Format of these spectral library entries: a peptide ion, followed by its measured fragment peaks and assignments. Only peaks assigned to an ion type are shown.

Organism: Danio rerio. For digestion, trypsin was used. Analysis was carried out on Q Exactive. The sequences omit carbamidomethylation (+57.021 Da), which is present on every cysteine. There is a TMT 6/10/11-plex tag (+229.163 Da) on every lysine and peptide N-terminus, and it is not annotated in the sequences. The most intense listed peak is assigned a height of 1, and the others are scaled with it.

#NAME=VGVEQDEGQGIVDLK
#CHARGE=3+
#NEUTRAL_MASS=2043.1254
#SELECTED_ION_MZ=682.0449
m/z	norm. int.	assignment
101.072	0.18	imm. Q
102.056	0.36	imm. E
186.088	0.18	internal-GQ
230.170	0.98	whole tag
329.240	0.20	b1
376.275	0.94	y1
386.261	0.38	b2
457.335	0.35	a3
485.328	0.92	b3
489.360	0.95	y2
586.378	0.17	y3-H2O
604.388	0.82	y3
614.371	0.91	b4
703.457	1.00	y4
742.430	0.43	b5
857.458	0.74	b6
873.565	0.14	y6
1228.612	0.20	b10
Est. probability: 99%

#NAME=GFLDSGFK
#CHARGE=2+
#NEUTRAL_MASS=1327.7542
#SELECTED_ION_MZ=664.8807
m/z	norm. int.	assignment
120.081	0.18	imm. F
230.170	1.00	whole tag
287.192	0.16	b1
376.276	0.38	y1
406.265	0.19	a2
434.261	0.13	b2
523.349	0.04	y2
547.345	0.05	b3
580.366	0.12	y3
662.372	0.39	b4
667.398	0.26	y4
749.404	0.04	b5
782.426	0.11	y5
806.424	0.04	b6
895.511	0.03	y6
925.501	0.05	a7
953.493	0.04	b7
Est. probability: 99%

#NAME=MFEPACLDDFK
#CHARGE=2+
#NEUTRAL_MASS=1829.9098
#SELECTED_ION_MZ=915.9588
m/z	norm. int.	assignment
230.170	1.00	whole tag
333.216	0.32	a1
361.211	0.40	b1
376.277	0.12	y1
480.285	0.10	a2
508.281	0.25	b2
523.344	0.47	y2
609.327	0.23	a3
637.321	0.46	b3
638.373	0.10	y3
866.475	0.09	y5
1194.603	0.30	y8
1308.579	0.10	b9
Est. probability: 99%

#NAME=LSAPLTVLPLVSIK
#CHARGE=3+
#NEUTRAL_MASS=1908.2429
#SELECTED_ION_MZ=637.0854
m/z	norm. int.	assignment
211.145	0.61	internal-PL
230.170	0.31	whole tag
343.254	0.17	b1
376.276	0.84	y1
430.289	0.16	b2
489.361	0.22	y2
501.324	1.00	b3
576.394	1.00	y3
675.461	0.18	y4
711.465	0.15	b5
794.499	0.61	b6-H2O
812.509	0.59	b6
885.599	0.39	y6
911.577	0.15	b7
Est. probability: 99%